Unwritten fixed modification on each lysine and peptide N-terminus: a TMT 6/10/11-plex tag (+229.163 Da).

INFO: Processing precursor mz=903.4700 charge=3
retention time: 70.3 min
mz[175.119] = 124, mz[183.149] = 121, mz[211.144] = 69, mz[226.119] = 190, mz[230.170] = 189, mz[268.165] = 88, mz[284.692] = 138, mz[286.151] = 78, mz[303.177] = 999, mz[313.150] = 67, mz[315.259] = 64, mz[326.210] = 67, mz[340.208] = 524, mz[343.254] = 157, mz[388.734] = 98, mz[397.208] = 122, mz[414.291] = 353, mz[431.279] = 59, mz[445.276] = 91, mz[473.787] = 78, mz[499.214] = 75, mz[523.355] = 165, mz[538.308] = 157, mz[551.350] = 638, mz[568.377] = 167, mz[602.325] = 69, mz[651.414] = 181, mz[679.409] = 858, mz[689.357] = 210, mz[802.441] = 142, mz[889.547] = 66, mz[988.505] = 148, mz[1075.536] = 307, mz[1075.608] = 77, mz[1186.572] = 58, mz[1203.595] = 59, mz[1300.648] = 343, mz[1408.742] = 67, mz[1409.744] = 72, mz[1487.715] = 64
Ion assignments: y1 175.12 | int(PL-CO) 183.15 | int(PL) 211.14 | int(QP) 226.12 | whole tag 230.17 | int(PLG) 268.17 | y2-NH3 286.15 | y2 303.18 | int(PQS) 313.15 | a1 315.26 | b4 2+ 340.21 | b1 343.25 | b5 2+ 388.73 | int(PLGE) 397.21 | b2 414.29 | b6 2+ 445.28 | b7 2+ 473.79 | int(PQSGE) 499.21 | a3 523.36 | b8 2+ 538.31 | b3 551.35 | y5 602.33 | a4 651.41 | b4 679.41 | y6 689.36 | y7 802.44 | b6 889.55 | y9 988.51 | y10 1075.54 | b8 1075.61 | y11-NH3 1186.57 | y11 1203.60 | y12 1300.65 | b11 1408.74 | b11 iso1 1409.74
Peptide candidates:
* LAHQPLGEFGEPQSGEISAIDQR, very high, 99%
Chemical formula: C115[13C]4H187N32[15N]O39
Precursor mass error: +4.2 ppm
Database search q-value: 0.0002
Organism: Drosophila melanogaster
Measured neutral mass: 2707.388 Da

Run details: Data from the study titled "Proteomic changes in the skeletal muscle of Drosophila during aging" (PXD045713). The sample material stems from Drosophila melanogaster. Sample details: run type: fraction series; strain: w1118; material: thorax (skeletal muscle), male; mixed conditions: age 1 week and 8 weeks; fraction: 13. Cleaved with trypsin. Fragment spectra were generated by HCD and measured on Orbitrap Fusion.